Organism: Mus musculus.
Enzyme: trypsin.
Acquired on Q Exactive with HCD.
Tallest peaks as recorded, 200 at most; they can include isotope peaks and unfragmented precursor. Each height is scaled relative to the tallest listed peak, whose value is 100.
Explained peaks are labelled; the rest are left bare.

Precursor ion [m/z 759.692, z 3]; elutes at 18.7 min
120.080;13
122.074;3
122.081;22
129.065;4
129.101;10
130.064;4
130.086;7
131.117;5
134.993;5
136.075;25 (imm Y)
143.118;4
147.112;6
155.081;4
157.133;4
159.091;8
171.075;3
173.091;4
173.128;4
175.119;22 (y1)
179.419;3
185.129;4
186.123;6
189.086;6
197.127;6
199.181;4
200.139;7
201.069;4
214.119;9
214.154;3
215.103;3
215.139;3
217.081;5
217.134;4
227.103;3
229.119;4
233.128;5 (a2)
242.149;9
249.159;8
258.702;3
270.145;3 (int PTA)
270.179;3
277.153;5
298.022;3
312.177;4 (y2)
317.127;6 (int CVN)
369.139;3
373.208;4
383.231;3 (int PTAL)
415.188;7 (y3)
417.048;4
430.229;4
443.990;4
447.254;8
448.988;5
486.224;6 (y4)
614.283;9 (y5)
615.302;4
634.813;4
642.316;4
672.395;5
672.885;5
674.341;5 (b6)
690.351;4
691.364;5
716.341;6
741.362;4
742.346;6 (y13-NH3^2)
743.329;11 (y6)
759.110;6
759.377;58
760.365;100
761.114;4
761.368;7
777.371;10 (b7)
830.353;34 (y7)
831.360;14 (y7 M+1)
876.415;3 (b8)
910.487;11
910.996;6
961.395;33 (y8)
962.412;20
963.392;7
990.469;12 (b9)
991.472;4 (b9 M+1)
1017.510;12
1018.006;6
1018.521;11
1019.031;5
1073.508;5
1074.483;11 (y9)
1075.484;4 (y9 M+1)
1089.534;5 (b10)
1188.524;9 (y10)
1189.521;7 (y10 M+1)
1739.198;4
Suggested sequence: YPTALQCVNVNIMSEQACHR (secure)
Modified residues: none; Formula: C95H153N29O30S3; Calculated monoisotopic mass: 2276.0500 Da; Protein: Kallikrein-14 (Klk14, Q8CGR5); Protein positions: 157-176